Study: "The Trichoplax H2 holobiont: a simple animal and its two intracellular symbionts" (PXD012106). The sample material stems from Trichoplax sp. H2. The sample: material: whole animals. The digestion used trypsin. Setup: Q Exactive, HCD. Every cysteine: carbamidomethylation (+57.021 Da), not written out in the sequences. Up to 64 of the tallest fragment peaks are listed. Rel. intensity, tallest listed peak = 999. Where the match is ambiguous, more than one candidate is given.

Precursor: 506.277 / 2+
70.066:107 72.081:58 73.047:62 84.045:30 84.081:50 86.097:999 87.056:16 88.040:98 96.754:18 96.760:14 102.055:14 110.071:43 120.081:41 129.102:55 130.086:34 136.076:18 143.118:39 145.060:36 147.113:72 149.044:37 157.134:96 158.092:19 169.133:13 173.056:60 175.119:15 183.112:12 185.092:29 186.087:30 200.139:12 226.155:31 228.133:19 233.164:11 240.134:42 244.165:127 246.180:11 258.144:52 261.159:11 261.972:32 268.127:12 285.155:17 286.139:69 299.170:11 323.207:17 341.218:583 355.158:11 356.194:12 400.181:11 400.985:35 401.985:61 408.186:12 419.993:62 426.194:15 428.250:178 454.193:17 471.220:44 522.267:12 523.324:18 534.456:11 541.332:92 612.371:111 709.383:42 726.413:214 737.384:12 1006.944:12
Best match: DGLNALSPPK
Estimated probability: 0.99
Molecular formula: C44H74N12O15
Backbone bonds with an ion: 8 of 9
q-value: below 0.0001
Protein match: Sodium/potassium-transporting ATPase subunit alpha (TRIADDRAFT_63163, B3RIH3)
Position in protein: 44-53
Precursor neutral mass: 1010.539 Da
Marked peaks:
ion	m/z
Imm-P	70.066
Imm-K-NH3	84.081
Imm-L/I	86.097
Imm-N	87.056
a1	88.040
y1-H2O	129.102
y1-NH3	130.086
a2	145.060
y1	147.113
NA-CO internal	158.092
b2	173.056
SP internal	185.092
NA internal	186.087
LN-CO internal	200.139
y2-H2O	226.155
LN internal	228.133
y2	244.165
a3	258.144
b3-H2O	268.127
GLN internal	285.155
b3	286.139
LNA internal	299.170
y3-H2O	323.207
y3	341.218
GLNA internal	356.194
b4	400.181
y4	428.250
b5-NH3	454.193
b5	471.220
y5-H2O	523.324
y5	541.332
y6	612.371
y7-NH3	709.383
y7	726.413